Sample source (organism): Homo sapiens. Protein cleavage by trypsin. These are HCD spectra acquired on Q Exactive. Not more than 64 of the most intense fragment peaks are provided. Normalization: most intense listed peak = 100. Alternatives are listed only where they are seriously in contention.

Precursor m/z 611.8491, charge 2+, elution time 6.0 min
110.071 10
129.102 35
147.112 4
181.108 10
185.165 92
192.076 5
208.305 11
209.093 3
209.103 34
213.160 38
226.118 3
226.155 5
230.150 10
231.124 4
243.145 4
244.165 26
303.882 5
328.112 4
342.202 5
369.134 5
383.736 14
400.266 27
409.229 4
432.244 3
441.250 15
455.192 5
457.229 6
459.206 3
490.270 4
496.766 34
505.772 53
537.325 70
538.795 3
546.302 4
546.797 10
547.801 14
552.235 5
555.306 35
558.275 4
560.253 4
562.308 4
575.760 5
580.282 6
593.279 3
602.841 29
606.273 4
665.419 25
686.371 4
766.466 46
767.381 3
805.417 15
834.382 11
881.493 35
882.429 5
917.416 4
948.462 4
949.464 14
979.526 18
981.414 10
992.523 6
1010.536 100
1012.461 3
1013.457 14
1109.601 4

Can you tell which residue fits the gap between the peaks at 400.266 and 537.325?
The observed gap, 137.059, agrees with the residue mass of histidine (H), 137.059.

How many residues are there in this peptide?
Number of residues: 10.

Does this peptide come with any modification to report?
None to report.

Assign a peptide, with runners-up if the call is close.
LVEDTKHRPK
How sure: 99%
Other candidates: none found

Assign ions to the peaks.
110.071 = immonium H, 129.102 = y1-H2O, 147.112 = y1, 185.165 = a2, 213.160 = b2, 226.155 = y2-H2O, 230.150 = int TK, 244.165 = y2, 342.202 = b3, 383.736 = y6^2, 400.266 = y3, 432.244 = y7-H2O^2, 441.250 = y7^2, 457.229 = b4, 490.270 = b8^2, 496.766 = y8-H2O^2, 505.772 = y8^2, 537.325 = y4, 538.795 = b9^2, 546.302 = y9-H2O^2, 546.797 = y9-NH3^2, 555.306 = y9^2, 558.275 = b5, 602.841 = precursor-H2O^2, 665.419 = y5, 686.371 = b6, 766.466 = y6, 805.417 = b7-H2O, 881.493 = y7, 979.526 = b8, 992.523 = y8-H2O, 1010.536 = y8, 1109.601 = y9

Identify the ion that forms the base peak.
Ion: y8. m/z: 1010.536. Corresponds to the last 8 residues (EDTKHRPK), charge 1+.

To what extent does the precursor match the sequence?
The calculated value is m/z 611.8488, and the resulting error is +0.6 ppm.

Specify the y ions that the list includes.
y1, y2, y3, y4, y5, y6, y7, y8 and y9.